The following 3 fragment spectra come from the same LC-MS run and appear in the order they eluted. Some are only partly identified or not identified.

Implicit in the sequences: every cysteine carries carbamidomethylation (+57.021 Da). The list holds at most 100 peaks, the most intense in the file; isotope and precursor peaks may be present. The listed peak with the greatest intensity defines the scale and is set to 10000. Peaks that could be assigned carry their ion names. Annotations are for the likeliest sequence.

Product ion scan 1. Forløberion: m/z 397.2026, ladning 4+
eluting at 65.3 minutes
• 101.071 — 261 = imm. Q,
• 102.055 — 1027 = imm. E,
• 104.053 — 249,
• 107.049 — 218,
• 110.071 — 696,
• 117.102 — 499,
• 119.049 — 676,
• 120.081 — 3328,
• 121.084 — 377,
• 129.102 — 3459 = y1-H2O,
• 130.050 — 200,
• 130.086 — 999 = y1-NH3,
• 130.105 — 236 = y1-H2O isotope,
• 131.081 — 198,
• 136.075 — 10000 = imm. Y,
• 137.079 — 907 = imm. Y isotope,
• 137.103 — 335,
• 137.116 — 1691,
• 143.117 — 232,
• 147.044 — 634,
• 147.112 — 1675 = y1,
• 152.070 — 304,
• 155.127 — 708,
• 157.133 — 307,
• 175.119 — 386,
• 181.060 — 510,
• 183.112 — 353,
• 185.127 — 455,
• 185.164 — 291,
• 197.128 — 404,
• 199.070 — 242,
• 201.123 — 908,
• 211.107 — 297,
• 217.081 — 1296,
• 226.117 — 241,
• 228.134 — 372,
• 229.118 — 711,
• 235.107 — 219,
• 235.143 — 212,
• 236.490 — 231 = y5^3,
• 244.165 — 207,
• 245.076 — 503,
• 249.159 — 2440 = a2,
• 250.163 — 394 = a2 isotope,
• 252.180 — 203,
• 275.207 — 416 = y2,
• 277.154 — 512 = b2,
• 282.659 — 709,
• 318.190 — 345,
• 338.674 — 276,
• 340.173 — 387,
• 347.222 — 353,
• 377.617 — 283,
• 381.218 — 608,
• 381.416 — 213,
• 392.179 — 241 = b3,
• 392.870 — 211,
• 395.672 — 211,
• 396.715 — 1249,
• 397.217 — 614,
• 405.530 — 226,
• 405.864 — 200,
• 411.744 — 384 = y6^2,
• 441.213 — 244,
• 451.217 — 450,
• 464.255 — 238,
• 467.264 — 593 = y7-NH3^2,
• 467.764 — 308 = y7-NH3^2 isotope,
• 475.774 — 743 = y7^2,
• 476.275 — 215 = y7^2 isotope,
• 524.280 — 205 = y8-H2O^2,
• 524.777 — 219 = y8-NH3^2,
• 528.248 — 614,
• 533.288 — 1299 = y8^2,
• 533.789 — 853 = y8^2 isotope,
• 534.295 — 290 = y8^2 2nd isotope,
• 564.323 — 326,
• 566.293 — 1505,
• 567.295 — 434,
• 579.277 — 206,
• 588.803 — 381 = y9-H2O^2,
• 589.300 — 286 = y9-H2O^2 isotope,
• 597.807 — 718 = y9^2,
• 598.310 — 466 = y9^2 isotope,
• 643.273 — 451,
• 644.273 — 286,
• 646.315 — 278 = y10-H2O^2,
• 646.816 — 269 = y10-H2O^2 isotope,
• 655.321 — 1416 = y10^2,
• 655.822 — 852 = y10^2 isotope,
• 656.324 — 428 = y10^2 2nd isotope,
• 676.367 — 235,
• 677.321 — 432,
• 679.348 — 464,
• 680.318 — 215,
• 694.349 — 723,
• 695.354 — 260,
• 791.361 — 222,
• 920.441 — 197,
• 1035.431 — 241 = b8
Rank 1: YIDEN(deam)QDRYIKK
Confidence: 0.95

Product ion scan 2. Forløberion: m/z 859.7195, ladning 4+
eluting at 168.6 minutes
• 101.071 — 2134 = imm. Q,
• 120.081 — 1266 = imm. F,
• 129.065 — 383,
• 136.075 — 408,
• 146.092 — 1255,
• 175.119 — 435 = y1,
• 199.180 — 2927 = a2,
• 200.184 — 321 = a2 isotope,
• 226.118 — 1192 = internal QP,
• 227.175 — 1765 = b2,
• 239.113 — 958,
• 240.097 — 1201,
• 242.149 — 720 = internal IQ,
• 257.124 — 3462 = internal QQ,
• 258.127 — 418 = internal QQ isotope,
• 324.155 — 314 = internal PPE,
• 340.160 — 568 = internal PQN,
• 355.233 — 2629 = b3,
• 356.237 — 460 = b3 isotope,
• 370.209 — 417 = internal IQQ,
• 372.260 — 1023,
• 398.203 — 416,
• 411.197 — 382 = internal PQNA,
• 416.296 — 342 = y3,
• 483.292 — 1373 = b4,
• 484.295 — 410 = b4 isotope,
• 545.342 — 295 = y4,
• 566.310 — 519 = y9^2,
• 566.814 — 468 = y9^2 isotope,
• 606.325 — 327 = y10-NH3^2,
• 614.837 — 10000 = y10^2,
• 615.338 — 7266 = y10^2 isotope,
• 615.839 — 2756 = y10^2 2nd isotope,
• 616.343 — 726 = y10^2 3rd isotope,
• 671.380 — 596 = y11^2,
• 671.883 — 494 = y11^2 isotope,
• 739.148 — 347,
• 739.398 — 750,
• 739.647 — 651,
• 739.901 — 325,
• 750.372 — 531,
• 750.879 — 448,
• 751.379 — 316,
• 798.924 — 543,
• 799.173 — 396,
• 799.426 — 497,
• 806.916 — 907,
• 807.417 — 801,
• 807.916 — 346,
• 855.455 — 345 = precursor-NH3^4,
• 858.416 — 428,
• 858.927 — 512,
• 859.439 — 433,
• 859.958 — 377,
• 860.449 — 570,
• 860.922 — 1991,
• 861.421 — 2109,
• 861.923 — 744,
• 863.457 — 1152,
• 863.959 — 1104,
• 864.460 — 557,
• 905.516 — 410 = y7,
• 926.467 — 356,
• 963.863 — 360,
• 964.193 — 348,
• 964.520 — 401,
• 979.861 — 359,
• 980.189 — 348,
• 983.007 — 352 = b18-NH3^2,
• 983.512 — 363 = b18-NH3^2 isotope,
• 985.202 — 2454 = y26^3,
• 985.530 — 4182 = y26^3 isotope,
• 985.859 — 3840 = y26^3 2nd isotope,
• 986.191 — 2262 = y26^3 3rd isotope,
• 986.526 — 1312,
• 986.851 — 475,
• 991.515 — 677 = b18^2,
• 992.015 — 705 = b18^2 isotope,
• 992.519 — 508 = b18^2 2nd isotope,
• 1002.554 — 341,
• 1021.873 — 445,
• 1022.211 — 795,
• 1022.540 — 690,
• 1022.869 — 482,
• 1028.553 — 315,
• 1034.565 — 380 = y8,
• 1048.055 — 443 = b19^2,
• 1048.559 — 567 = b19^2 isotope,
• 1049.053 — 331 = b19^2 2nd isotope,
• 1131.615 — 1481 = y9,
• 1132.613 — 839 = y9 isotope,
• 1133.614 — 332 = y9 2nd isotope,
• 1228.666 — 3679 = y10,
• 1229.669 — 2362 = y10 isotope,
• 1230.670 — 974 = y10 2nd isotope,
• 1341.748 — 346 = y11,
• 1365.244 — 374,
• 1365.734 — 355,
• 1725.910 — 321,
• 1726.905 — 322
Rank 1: LIQQPQNASM(ox)FVNRPALGILPPENFVEKLR
Confidence: 0.90

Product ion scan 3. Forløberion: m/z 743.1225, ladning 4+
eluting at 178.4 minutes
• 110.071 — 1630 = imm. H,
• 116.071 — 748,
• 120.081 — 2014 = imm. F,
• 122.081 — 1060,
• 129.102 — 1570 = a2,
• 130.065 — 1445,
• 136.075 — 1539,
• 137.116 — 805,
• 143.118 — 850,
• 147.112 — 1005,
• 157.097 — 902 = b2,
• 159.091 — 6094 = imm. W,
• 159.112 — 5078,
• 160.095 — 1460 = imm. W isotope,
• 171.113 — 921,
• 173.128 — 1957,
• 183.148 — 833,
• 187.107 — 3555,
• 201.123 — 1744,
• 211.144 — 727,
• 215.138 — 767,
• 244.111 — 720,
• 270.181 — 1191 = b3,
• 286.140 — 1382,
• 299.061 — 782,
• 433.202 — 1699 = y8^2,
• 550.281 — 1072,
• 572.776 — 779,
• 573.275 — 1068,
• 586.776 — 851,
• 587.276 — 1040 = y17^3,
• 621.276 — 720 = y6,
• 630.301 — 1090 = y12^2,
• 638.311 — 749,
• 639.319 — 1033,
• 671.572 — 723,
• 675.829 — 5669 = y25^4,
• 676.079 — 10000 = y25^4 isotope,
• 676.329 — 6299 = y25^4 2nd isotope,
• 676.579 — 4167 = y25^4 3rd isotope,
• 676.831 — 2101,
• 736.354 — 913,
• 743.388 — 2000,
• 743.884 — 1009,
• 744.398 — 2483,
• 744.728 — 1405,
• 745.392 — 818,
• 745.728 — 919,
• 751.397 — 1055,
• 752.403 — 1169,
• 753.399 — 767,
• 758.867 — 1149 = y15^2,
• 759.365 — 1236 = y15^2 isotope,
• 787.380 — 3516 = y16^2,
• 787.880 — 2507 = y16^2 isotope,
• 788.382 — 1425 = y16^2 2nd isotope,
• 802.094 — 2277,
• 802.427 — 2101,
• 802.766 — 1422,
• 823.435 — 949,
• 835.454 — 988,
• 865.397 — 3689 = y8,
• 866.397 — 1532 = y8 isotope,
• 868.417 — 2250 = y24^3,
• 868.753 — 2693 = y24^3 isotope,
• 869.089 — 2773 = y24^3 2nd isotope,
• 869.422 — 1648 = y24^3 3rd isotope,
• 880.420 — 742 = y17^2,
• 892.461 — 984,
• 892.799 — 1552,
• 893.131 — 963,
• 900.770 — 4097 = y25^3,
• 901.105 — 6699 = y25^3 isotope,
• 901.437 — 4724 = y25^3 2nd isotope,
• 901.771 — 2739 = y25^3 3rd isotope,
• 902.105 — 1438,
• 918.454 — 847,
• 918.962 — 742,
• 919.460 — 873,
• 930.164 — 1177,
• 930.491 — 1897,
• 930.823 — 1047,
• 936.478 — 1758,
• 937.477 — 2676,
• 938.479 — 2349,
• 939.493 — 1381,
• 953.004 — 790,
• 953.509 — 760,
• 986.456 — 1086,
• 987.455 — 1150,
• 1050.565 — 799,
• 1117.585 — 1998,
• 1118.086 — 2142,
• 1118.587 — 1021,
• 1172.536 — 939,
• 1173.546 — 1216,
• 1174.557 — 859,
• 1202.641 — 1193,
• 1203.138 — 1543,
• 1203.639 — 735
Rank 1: VGLPPLEKFNN(deam)WGGSLSLGHPFGATGCR
Confidence: 0.40
Other possibilities: VGLPPLEKFN(deam)NWGGSLSLGHPFGATGCR, probability 0.40; VGLPPLEKFNNWGGSLSLGHPFGATGCR picked at isotope +1, probability 0.10

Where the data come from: Taxonomy: Homo sapiens. The sample: material: prostate tissue (FFPE radical prostatectomy); extract: whole cell protein extract, SAX fractionated; method: Super-SILAC spike-in reference, Q Exactive. Protein digestion was performed with trypsin. The fragments were produced by HCD.